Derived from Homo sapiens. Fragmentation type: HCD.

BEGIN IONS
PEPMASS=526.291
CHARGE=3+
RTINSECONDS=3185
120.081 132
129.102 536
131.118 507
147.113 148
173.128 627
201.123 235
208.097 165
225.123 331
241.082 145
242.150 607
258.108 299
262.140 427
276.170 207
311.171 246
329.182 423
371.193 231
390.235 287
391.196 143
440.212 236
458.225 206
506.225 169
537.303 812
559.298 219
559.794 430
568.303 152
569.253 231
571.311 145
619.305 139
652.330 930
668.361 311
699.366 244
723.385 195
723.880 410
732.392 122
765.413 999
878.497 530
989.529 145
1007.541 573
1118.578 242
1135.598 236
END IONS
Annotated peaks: [(147.113, "y1 +K"), (262.140, "y2 +D"), (390.235, "y3 +K"), (537.303, "y4 +F"), (652.330, "y5 +D"), (765.413, "y6 +L"), (878.497, "y7 +L"), (1007.541, "y8 +E"), (1135.598, "y9 +Q"), (568.303, "y9^2+"), (668.361, "y11^2+ +SL"), (732.392, "y12^2+ +Q"), (242.150, "b2 +IQ"), (329.182, "b3 +S"), (699.366, "b6 +LQE"), (129.102, "y1-H2O"), (989.529, "y8-H2O"), (1118.578, "y9-NH3"), (559.298, "y9-H2O^2+"), (559.794, "y9-NH3^2+"), (723.385, "y12-H2O^2+"), (723.880, "y12-NH3^2+"), (225.123, "b2-NH3"), (311.171, "b3-H2O"), (173.128, "internal SL-CO"), (201.123, "internal SL"), (258.108, "internal QE"), (276.170, "internal FK"), (371.193, "internal LQE"), (391.196, "internal DFK"), (458.225, "internal SLQE"), (506.225, "internal DFKD"), (120.081, "F immonium")]
Interpretation: IQSLQELLDFKDK (prob. 0.99)
Modifications: none
Molecular formula: C71H117N17O23
Calculated monoisotopic mass: 1575.8508 Da
Cleavages seen: 12 of 12
Organism: Homo sapiens